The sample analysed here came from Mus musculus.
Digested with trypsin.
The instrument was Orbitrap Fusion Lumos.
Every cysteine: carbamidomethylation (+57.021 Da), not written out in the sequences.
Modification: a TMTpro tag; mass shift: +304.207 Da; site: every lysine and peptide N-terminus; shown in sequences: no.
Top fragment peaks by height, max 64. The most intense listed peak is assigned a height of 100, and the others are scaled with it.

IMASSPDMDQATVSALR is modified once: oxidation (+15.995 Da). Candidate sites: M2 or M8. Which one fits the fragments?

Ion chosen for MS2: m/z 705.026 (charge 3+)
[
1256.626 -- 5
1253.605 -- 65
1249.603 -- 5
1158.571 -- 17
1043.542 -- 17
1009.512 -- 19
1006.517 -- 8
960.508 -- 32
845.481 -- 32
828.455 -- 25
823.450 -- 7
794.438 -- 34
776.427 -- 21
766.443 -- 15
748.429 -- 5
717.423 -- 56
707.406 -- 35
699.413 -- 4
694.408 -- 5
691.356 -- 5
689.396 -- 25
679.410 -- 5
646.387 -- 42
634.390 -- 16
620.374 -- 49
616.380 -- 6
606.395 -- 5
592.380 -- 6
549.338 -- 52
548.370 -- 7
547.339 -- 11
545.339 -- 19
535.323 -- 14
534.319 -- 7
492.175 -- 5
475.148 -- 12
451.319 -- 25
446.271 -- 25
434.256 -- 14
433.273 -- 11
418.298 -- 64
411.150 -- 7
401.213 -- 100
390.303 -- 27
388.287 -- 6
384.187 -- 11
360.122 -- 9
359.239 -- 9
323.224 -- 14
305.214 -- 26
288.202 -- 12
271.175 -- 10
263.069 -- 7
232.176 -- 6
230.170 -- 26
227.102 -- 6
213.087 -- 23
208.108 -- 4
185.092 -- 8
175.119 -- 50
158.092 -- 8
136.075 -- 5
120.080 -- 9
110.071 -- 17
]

When tested against b2 at 549.338, b3 at 620.374 and b4 at 707.406, the placement at M8 holds and the placement at M2 does not. The modification lies on M8, hence IMASSPDM(ox)DQATVSALR.

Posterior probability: 0.99
Labelled peaks: y1-NH3 at 158.092, y1 at 175.119, internal SP at 185.092, internal PD at 213.087, internal DM(ox) at 263.069, y2-NH3 at 271.175, y2 at 288.202, cleaved tag at 305.214, y3 at 359.239, internal PDM(ox) at 360.122, a1 at 390.303, b1 at 418.298, y4 at 446.271, internal PDM(ox)D at 475.148, y5 at 545.339, b2 at 549.338, a3 at 592.380, b3 at 620.374, y6 at 646.387, a4 at 679.410, b4-H2O at 689.396, y7-H2O at 699.413, b4 at 707.406, y7 at 717.423, a5 at 766.443, b5-H2O at 776.427, b5 at 794.438, y8-NH3 at 828.455, y8 at 845.481, y9 at 960.508, b7 at 1006.517, y10-CH4SO at 1043.542, y11-CH4SO at 1158.571
Further peaks fit a co-eluting peptide: ELFEADPER, charge 2, m/z 705.36; its peaks: y3 at 401.213, b2 at 547.339, b3 at 694.408, b4 at 823.450, b6 at 1009.512